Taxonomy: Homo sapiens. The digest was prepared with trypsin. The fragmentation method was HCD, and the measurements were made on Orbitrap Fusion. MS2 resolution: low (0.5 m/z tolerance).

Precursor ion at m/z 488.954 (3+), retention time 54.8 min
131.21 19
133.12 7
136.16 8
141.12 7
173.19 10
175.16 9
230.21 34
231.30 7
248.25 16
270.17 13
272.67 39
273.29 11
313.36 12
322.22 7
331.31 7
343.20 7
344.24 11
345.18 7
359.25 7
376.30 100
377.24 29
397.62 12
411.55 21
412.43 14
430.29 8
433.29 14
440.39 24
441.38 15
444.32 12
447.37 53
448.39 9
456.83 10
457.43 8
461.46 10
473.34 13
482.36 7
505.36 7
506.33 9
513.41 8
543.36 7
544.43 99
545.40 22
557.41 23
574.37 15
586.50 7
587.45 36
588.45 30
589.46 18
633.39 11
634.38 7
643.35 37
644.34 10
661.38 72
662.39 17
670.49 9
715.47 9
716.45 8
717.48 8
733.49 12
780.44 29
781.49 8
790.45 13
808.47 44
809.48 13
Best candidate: [TMT6plex]-NETSFLPAK[TMT6plex]
Assignment confidence: very strong, 99%
Other possibilities: nothing close
Matched intensity: 52%
Protein: ATP-dependent DNA helicase DDX31 (DDX31, Q9H8H2)
Location: 152-160
Protein's organism: Homo sapiens
Order not fixed by the main ion series: none
Fragment matches:
  272.67 y3(2+)
  322.22 b4-18(2+)
  331.31 b4(2+)
  344.24 b1
  359.25 y1-17
  376.30 y1
  377.24 y1 isotope
  430.29 y2-17
  447.37 y2
  448.39 y2 isotope
  461.46 b6(2+)
  473.34 b2
  544.43 y3
  574.37 b3
  643.35 b4-18
  644.34 b4-18 isotope
  661.38 b4
  662.39 b4 isotope
  790.45 b5-18
  808.47 b5
  809.48 b5 isotope